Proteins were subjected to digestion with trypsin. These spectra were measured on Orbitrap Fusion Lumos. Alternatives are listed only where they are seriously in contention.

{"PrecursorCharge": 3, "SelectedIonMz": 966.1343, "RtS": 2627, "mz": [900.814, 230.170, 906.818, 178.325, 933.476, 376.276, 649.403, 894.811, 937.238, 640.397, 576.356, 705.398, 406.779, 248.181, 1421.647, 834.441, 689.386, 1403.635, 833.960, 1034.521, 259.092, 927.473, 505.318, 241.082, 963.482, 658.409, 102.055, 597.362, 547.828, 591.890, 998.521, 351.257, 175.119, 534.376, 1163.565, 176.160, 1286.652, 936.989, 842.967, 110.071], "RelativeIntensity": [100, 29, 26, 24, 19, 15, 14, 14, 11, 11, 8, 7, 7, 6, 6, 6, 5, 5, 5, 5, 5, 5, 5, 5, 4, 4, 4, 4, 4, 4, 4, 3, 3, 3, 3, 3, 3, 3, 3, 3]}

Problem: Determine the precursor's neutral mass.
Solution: Evaluating 3 × (m/z − 1.00728) gives 2895.381 Da.

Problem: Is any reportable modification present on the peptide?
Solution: Modified: yes (a TMT 6/10/11-plex tag on the N-terminus, a TMT 6/10/11-plex tag on K1, phosphorylation on S3, phosphorylation on S7 and a TMT 6/10/11-plex tag on K18).

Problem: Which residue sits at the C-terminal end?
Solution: K, that is, lysine.

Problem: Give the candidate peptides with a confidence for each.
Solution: [TMT6plex]-K[TMT6plex]RS[Phospho]LAVS[Phospho]DEEEAEEEAEK[TMT6plex] (secure, 99%)

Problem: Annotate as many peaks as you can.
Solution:
376.276 → y1
505.318 → y2
576.356 → y3
705.398 → y4
834.441 → y5
963.482 → y6
1034.521 → y7
1163.565 → y8
1421.647 → y10
547.828 → b5(2+)
597.362 → b6(2+)
1403.635 → y10-18
406.779 → b3-98(2+)
689.386 → b8-98(2+)
933.476 → prec-98(3+)
102.055 → Imm-E
230.170 → tag ion

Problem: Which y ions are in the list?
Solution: y1, y2, y3, y4, y5, y6, y7, y8 and y10.

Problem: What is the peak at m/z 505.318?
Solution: The signal at m/z 505.318 is annotated y2: the last 2 residues (EK), charge 1+.

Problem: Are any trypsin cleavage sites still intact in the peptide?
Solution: 2, namely after K1 and R2.

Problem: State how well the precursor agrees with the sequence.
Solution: Referenced to the computed m/z of 966.1326, the error is +1.7 ppm.